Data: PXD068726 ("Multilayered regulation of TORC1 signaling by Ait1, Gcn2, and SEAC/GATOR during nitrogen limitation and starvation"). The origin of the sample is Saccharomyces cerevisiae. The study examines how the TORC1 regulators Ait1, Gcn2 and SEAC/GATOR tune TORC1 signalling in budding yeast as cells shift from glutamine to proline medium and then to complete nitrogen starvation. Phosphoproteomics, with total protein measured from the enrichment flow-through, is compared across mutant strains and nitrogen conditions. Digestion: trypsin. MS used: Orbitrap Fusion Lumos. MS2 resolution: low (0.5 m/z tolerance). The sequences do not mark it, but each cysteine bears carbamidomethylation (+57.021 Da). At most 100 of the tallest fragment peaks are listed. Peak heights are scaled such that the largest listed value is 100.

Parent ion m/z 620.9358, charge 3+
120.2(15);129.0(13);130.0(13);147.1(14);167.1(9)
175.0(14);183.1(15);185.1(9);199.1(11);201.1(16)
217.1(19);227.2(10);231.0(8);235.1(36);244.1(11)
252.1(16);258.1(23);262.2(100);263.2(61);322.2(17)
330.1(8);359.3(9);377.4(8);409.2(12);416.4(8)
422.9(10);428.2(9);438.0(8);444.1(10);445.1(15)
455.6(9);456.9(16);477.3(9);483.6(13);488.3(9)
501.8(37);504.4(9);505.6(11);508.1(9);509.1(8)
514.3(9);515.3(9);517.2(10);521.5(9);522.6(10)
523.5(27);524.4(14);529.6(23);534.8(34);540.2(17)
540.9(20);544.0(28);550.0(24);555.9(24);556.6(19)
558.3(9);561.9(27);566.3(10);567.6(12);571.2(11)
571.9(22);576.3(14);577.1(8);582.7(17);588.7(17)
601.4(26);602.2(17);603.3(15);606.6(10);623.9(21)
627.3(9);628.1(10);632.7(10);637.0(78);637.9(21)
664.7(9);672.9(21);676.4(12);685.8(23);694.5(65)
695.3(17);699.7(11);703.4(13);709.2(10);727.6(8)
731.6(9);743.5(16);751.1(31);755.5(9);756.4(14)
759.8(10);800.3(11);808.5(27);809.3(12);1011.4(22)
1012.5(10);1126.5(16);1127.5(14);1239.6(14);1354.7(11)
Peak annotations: 175.0: y1+, 262.2: y2+, 703.4: y6+, 445.1: y8++, 685.8: y12++, 244.1: y2-H2O+, 751.1: y14-H3PO4++, 235.1: a2+, 588.7: precursor-H3PO4+++, 120.2: Imm-F
First choice: FDIDADS(+79.97)EANLRGDSR
Estimated probability: 0.99
Other possibilities: n/a
Elemental formula: C72H114N23O33P | Precursor mass error: +9.1 ppm | Explained intensity: 16% | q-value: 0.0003 | Protein match: Uncharacterized membrane protein TOS7 (TOS7, Q08157)